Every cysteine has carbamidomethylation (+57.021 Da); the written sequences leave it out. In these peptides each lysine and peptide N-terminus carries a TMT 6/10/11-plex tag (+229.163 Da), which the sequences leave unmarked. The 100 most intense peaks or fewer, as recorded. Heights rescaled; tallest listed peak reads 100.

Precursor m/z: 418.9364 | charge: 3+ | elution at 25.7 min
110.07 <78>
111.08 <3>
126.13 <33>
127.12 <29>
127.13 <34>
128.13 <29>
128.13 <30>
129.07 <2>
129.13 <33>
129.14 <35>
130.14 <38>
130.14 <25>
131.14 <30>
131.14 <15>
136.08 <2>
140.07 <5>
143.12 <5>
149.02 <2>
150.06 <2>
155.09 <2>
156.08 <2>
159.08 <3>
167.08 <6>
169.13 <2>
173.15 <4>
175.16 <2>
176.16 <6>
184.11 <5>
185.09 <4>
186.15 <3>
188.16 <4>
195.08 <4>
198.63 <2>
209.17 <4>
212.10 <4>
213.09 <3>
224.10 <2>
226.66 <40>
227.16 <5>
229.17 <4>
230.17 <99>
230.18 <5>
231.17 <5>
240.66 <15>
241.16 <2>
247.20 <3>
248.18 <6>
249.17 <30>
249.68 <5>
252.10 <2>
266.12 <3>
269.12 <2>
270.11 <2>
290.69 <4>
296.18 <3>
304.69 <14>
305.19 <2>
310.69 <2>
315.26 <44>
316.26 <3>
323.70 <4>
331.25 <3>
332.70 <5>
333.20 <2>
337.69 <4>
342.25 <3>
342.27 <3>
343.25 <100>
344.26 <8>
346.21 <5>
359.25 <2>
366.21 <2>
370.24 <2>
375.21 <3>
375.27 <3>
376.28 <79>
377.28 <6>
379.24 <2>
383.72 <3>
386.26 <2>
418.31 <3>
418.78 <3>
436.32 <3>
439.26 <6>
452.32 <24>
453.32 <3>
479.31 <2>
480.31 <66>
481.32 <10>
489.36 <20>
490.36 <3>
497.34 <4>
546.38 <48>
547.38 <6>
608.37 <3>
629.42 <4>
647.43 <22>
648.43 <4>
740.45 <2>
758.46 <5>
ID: IHQTGLK
Match confidence: 99%
Elemental formula: C51[13C]8H101N13[15N]2O14 | Theoretical neutral mass: 1253.7862 Da | Mass error: +1.0 ppm | Matched intensity: 81% | Cleavages seen: 6 of 6 | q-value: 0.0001 | Source protein: Regulator of nonsense transcripts 1 (UPF1, Q92900) | Residues: 545-551 | Organism: Homo sapiens | Measured neutral mass: 1253.787 Da | Order not fixed by the main ion series: none
Ion assignments: 343.25 [b1+]; 230.17 [intact tag]; 376.28 [y1+]; 110.07 [immonium H]; 480.31 [b2+]; 546.38 [y3+]; 315.26 [a1+]; 130.14 [reporter ion]; 129.14 [reporter ion]; 127.13 [reporter ion]; 126.13 [reporter ion]; 129.13 [reporter ion]; 128.13 [reporter ion]; 131.14 [reporter ion]; 127.12 [reporter ion]; 128.13 [reporter ion]; 130.14 [reporter ion]; 452.32 [a2+]; 647.43 [y4+]; 489.36 [y2+]; 240.66 [b2++]; 131.14 [reporter ion]; 304.69 [b3++]; 481.32 [b2+ 13C]; 344.26 [b1+ 13C]; 377.28 [y1+ 13C]; 547.38 [y3+ 13C]; 758.46 [y5-NH3+]; 346.21 [b4-H2O++]; 231.17 [intact tag 13C]; 648.43 [y4+ 13C]; 629.42 [y4-H2O+]; 316.26 [a1+ 13C]; 453.32 [a2+ 13C]; 375.21 [b5-NH3++]; 490.36 [y2+ 13C]; 608.37 [b3+]; 159.08 [TG internal]; 111.08 [immonium H 13C]; 266.12 [HQ internal]; 383.72 [b5++]; 296.18 [b3-NH3++]; 305.19 [b3++ 13C]; 359.25 [y1-NH3+]; 379.24 [y5-H2O++]; 241.16 [b2++ 13C]

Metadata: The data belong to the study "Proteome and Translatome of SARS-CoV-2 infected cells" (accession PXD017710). organism=Homo sapiens. Sample conditions: run type: fraction series; material: cells; fraction: 8. The proteins underwent trypsin digestion. Fragment spectra were generated by HCD and measured on Q Exactive HF.